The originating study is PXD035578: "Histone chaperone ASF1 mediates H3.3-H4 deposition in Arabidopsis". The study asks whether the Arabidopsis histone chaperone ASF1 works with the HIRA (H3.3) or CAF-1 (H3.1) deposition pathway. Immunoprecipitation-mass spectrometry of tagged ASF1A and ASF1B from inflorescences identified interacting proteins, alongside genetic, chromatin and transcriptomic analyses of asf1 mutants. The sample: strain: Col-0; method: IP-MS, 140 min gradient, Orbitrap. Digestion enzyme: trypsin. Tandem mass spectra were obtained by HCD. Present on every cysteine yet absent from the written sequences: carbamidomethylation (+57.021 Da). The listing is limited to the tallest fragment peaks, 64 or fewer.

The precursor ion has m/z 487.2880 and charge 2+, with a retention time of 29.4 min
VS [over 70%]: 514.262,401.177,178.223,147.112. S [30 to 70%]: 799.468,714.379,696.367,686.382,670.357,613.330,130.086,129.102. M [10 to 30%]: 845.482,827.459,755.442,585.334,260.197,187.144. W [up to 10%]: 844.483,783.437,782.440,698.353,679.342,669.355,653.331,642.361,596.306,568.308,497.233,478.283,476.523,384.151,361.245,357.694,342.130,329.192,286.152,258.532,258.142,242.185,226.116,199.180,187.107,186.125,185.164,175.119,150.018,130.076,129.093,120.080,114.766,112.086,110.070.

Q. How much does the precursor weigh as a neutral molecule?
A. From (m/z − 1.00728) × 2 we get 972.561 Da.

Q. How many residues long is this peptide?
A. 8 residues in total.

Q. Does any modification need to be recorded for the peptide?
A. No, there is none to report.

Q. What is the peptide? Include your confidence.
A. {"REDLVTLK": "high, 99%"}

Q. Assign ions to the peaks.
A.
147.112: y1
260.197: y2
361.245: y3
286.152: b2
401.177: b3
514.262: b4
613.330: b5
714.379: b6
357.694: b6++
827.459: b7
129.102: y1-H2O
130.086: y1-NH3
242.185: y2-H2O
384.151: b3-NH3
497.233: b4-NH3
596.306: b5-NH3
696.367: b6-H2O
585.334: a5
686.382: a6
799.468: a7
478.283: precursor-H2O++
112.086: R-NH3 immonium

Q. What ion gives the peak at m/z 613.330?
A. m/z 613.330: b5, the first 5 residues (REDLV), charge 1+.

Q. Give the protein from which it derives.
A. DNA-directed RNA polymerases II and IV subunit 5A (NRPB5A, O81098), residues 50 to 57 (not unique: other genes encoding it, 1).

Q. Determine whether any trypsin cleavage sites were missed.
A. 1 (after R1).

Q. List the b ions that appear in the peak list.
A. b2, b3, b4, b5, b6 and b7.